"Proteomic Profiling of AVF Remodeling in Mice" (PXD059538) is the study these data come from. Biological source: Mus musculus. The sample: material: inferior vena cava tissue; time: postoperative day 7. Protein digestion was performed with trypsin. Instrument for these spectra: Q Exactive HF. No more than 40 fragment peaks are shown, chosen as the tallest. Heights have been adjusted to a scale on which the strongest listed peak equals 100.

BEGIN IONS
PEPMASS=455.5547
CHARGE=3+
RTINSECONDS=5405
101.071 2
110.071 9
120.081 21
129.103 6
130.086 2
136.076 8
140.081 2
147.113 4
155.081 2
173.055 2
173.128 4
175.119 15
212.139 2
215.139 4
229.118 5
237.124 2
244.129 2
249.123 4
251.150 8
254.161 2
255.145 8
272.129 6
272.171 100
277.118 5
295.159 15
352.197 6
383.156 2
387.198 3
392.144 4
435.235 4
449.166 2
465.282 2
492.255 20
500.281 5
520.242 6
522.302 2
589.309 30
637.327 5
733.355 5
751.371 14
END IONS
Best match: FEDGVLDPGYPR
Estimated confidence: 99%
PTMs: none
Molecular formula: C62H89N15O20
Calculated monoisotopic mass: 1363.6408 Da
Matched intensity: 71%
Bond coverage: 8 of 11
From protein: Vitronectin (Vtn, P29788)
Order not shown by the fragments: F1-E2, V5-D7
Peak annotations: 120.081 is imm F | 136.076 is imm Y | 155.081 is internal PG | 173.055 is internal DG | 175.119 is y1 | 229.118 is internal LD | 249.123 is a2 | 254.161 is y2-H2O | 255.145 is y2-NH3 | 272.171 is y2 | 277.118 is b2 | 295.159 is y5++ | 392.144 is b3 | 435.235 is y3 | 449.166 is b4 | 492.255 is y4 | 589.309 is y5
Probably mixed in: LHTLGDNLLDPR, 3+, precursor 455.25. Ions: 251.150 is b2 | 352.197 is b3 | 387.198 is y3 | 465.282 is b4 | 500.281 is y4 | 522.302 is b5 | 637.327 is b6 | 751.371 is b7